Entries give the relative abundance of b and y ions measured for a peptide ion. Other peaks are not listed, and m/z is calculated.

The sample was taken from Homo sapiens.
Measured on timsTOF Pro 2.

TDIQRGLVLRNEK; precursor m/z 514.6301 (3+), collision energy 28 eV
336.177 <9> <b6++>
379.730 <25> <y6++>
390.198 <18> <y3>
442.253 <20> <b8++>
542.833 <26> <y9++>
546.299 <8> <y4>
606.862 <46> <y10++>
614.326 <15> <b5>
633.867 <57> <b11++>
659.383 <22> <y5>
663.404 <100> <y11++>
671.347 <12> <b6>
698.389 <39> <b12++>
720.918 <78> <y12++>
758.452 <17> <y6>
784.431 <26> <b7>
871.536 <11> <y7>
883.500 <17> <b8>
928.557 <10> <y8>
996.584 <29> <b9>

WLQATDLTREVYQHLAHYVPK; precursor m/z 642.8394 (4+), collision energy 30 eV
244.166 <70> <y2>
300.171 <51> <b2>
482.772 <83> <y8++>
499.266 <59> <b4>
546.801 <56> <y9++>
643.356 <54> <y5>
714.393 <100> <y6>
715.341 <28> <b6>
827.477 <39> <y7>
927.505 <28> <y15++>
963.497 <5> <b16++>
964.536 <13> <y8>
985.018 <40> <y16++>
1032.026 <42> <b17++>
1035.542 <33> <y17++>
1092.595 <5> <y9>
1191.632 <25> <y20++>

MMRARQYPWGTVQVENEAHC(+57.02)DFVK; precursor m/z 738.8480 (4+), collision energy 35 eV
246.181 <40> <y2>
393.250 <53> <y3>
403.187 <35> <y6++>
438.705 <12> <y7++>
508.277 <29> <y4>
560.248 <62> <y9++>
610.794 <44> <b9++>
624.769 <59> <y10++>
639.305 <59> <b10++>
668.307 <26> <y5>
689.829 <32> <b11++>
739.363 <100> <b12++>
774.386 <50> <b6>
787.867 <49> <y13++>
803.393 <41> <b13++>
805.366 <15> <y6>
852.927 <51> <b14++>
876.403 <63> <y7>
917.448 <92> <b15++>
937.449 <51> <b7>
974.469 <39> <b16++>
1005.446 <28> <y8>
1038.991 <45> <b17++>
1074.509 <44> <b18++>
1119.489 <40> <y9>
1143.039 <56> <b19++>
1220.582 <17> <b9>
1248.531 <26> <y10>

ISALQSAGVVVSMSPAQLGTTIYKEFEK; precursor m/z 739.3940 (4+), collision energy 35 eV
276.155 <100> <y2>
513.303 <67> <b5>
552.266 <31> <y4>
600.335 <69> <b6>
608.316 <63> <y10++>
664.858 <55> <y11++>
671.372 <20> <b7>
680.361 <37> <y5>
728.394 <38> <b8>
812.933 <49> <y14++>
827.462 <49> <b9>
843.425 <41> <y6>
856.449 <76> <y15++>
921.969 <53> <y16++>
926.531 <5> <b10>
965.485 <52> <y17++>
1015.019 <59> <y18++>
1064.553 <52> <y19++>
1142.598 <53> <y21++>
1215.626 <33> <y10>
1285.662 <33> <y24++>
1328.710 <24> <y11>
1456.768 <31> <y12>
1624.858 <38> <y14>
1626.852 <70> <b17>

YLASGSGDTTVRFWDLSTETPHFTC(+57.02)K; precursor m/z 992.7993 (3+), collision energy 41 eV
277.155 <68> <b2>
408.191 <58> <y3>
492.245 <56> <b5>
555.260 <72> <y4>
660.816 <76> <y11++>
692.318 <52> <y5>
718.330 <57> <y12++>
751.326 <37> <b8>
789.371 <59> <y6>
811.369 <82> <y13++>
828.886 <54> <b15++>
852.373 <68> <b9>
890.419 <36> <y7>
1019.461 <30> <y8>
1094.513 <42> <b20++>
1113.536 <45> <y18++>
1171.050 <35> <y19++>
1207.541 <44> <y10>
1243.076 <66> <y21++>
1271.587 <37> <y22++>
1285.103 <8> <b23++>
1315.103 <57> <y23++>
1320.625 <21> <y11>
1350.622 <100> <y24++>

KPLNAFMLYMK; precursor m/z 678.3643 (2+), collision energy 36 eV
278.153 <26> <y2>
339.239 <100> <b3>
554.301 <61> <y4>
671.388 <98> <b6>
685.341 <45> <y5>
802.428 <46> <b7>
832.410 <38> <y6>
903.447 <34> <y7>
915.512 <63> <b8>
1017.490 <46> <y8>
1130.574 <73> <y9>
1209.616 <42> <b10>
1227.626 <46> <y10>

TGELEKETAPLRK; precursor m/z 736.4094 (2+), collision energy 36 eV
288.119 <74> <b3>
513.351 <100> <y4>
685.436 <32> <y6>
814.478 <36> <y7>
888.431 <60> <b8>
942.573 <36> <y8>
959.468 <38> <b9>
1071.616 <41> <y9>

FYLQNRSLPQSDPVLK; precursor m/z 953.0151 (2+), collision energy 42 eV
260.197 <66> <y2>
424.223 <32> <b3>
456.318 <100> <y4>
571.345 <29> <y5>
658.377 <35> <y6>
786.436 <26> <y7>
822.426 <39> <b6>
883.488 <44> <y8>
909.458 <11> <b7>
1022.542 <38> <b8>
1449.712 <23> <b12>
1645.833 <24> <b14>